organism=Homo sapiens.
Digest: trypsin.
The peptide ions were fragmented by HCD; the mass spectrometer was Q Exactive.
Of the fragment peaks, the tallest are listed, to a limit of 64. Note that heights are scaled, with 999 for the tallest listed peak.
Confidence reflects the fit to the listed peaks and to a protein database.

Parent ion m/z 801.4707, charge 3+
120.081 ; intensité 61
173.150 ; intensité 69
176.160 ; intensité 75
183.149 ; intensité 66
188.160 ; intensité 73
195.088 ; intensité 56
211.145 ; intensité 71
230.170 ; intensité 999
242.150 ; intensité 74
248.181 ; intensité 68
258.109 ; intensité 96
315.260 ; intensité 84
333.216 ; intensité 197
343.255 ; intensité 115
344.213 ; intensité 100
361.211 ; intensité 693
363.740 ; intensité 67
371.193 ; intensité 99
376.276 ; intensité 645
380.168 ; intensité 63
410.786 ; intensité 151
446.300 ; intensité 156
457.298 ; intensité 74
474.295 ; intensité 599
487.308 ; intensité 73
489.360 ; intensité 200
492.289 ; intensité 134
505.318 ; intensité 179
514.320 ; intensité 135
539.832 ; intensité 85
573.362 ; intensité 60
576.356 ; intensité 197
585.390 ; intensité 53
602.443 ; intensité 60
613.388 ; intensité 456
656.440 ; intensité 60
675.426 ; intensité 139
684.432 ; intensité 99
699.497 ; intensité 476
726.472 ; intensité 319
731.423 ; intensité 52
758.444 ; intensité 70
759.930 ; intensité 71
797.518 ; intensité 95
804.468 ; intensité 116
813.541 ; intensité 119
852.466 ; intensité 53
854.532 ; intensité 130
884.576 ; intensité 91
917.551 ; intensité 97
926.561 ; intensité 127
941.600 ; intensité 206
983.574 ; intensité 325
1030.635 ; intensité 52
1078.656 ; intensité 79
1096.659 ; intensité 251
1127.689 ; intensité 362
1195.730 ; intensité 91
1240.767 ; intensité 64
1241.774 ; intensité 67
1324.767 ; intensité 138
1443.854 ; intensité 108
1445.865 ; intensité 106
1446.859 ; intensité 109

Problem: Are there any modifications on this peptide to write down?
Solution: Yes. Reportable: a TMT 6/10/11-plex tag on the N-terminus and a TMT 6/10/11-plex tag on K18.

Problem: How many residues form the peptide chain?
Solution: Length: 18 residues.

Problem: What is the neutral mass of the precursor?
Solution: Computed: 2401.390 Da. Method: (m/z − 1.00728) × 3.

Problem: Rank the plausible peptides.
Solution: (+229.16)-NLGVIQELVEHGANPLLK(+229.16), probable

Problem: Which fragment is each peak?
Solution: 230.170: cleaved tag, 376.276: y1, 699.497: y4, 613.388: b4, 983.574: b7, 726.472: b5, 1096.659: b8, 941.600: y7, 489.360: y2, 1324.767: b10, 514.320: b3, 854.532: b6, 813.541: y5, 344.213: b1, 371.193: IQE internal, 1195.730: b9, 884.576: y6, 539.832: y8²⁺, 1078.656: y8, 457.298: b2, 759.930: b12²⁺, 380.168: HGAN internal, 602.443: y3, 852.466: b14²⁺, 585.390: a4, 731.423: b11²⁺

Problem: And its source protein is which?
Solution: Ankyrin repeat domain-containing protein 16 (ANKRD16, Q6P6B7), residues 116 to 133.

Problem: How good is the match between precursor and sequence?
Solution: Computed m/z 801.4772, giving -8.2 ppm error.

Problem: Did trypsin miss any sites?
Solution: Zero.

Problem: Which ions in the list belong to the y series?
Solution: y1, y2, y3, y4, y5, y6, y7 and y8.